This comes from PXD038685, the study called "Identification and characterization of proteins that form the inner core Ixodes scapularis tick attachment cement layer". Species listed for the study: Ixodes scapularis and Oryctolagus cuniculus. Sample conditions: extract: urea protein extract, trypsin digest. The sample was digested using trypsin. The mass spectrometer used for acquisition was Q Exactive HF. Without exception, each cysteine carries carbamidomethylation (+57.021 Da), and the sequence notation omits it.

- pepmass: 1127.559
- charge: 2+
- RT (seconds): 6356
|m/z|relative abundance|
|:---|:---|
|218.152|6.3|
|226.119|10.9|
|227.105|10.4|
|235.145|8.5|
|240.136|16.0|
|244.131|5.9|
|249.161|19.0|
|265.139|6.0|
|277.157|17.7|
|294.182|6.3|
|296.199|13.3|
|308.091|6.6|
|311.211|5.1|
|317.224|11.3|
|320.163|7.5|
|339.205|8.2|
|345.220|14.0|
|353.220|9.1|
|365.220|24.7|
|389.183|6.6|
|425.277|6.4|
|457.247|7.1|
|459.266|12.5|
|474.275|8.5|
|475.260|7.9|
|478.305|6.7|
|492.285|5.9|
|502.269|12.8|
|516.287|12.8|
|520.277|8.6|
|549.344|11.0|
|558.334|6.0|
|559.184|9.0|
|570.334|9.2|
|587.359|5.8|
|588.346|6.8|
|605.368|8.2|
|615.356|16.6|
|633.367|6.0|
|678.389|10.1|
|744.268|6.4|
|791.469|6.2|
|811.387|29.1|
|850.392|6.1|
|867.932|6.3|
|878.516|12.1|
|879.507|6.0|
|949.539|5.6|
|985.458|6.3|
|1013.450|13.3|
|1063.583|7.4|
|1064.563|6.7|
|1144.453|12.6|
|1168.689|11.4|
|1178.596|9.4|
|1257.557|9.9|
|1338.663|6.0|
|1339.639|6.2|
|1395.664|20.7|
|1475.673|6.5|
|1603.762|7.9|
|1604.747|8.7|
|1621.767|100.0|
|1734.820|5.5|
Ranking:
1) LYVGSLPEGCDNASLEAIFAK (probable)
Formula: C100H156N24O33S
Monoisotopic mass: 2253.0987 Da
Share of listed intensity explained: 60%
Backbone bonds with an ion: 15 of 20
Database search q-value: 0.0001
Source protein: RNA binding motif-containing protein, putative (IscW_ISCW021398, B7Q6A0)
Species: Ixodes scapularis
Neutral mass: 2253.103 Da
Identified fragments: 218.152 y2 | 365.220 y3 | 478.305 y4 | 549.344 y5 | 678.389 y6 | 791.469 y7 | 878.516 y8 | 949.539 y9 | 1063.583 y10 | 1178.596 y11 | 1338.663 y12 | 1395.664 y13 | 1621.767 y15 | 811.387 y15(2+) | 1734.820 y16 | 867.932 y16(2+) | 277.157 b2 | 520.277 b5 | 633.367 b6 | 1603.762 y15-18 | 1604.747 y15-17 | 502.269 b5-18 | 615.356 b6-18 | 249.161 a2 | 492.285 a5 | 605.368 a6 | 226.119 int(VGS-18) | 227.105 int(PE) | 244.131 int(VGS) | 320.163 int(YVG) | 559.184 int(PEGCD)